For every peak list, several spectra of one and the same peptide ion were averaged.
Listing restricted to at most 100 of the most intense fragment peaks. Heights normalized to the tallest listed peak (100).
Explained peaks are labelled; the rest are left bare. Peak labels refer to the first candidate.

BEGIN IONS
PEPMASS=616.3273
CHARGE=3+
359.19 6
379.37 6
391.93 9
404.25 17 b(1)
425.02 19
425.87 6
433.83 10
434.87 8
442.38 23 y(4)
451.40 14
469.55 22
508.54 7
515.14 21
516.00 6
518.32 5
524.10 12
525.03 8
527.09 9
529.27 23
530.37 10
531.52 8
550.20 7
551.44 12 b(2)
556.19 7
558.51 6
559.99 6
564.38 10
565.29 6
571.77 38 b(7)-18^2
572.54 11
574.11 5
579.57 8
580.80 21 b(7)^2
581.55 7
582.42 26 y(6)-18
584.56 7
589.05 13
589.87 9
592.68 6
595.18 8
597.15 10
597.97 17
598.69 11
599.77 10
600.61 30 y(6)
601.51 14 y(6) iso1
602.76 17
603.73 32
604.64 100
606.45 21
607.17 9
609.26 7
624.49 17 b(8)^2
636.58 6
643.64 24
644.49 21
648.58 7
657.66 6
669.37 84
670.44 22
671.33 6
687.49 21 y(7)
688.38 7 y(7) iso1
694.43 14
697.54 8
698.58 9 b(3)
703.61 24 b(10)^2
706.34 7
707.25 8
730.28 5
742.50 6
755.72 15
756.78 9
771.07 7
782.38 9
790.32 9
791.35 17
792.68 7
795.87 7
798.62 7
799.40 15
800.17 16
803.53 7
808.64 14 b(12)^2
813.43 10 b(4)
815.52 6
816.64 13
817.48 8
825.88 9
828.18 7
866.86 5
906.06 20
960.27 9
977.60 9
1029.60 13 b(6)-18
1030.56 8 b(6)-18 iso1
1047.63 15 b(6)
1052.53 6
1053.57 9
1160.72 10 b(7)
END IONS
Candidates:
  [+304.2054]-VFFDM[+15.9949]SLSGTPIGR (very high, 99%)
Modifications: an iTRAQ 8-plex tag on the N-terminus and oxidation on M5; Formula: C76[13C]7H131N20[15N]O24S; Monoisotopic mass: 1845.9602 Da; Explained intensity: 24%; Bond coverage: 9 of 13; Protein match: Peptidyl-prolyl cis-trans isomerase CYP18-4 (CYP18-4, Q42406); Residues: 6-19; Species: Arabidopsis thaliana; Stretches of unproven order: M5-S6, G9-T10, P11-I12, G13-R14

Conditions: Source organism: Arabidopsis thaliana. Ion dissociation was performed by CID. Fragments were measured at unit resolution, so match them within 0.5 m/z.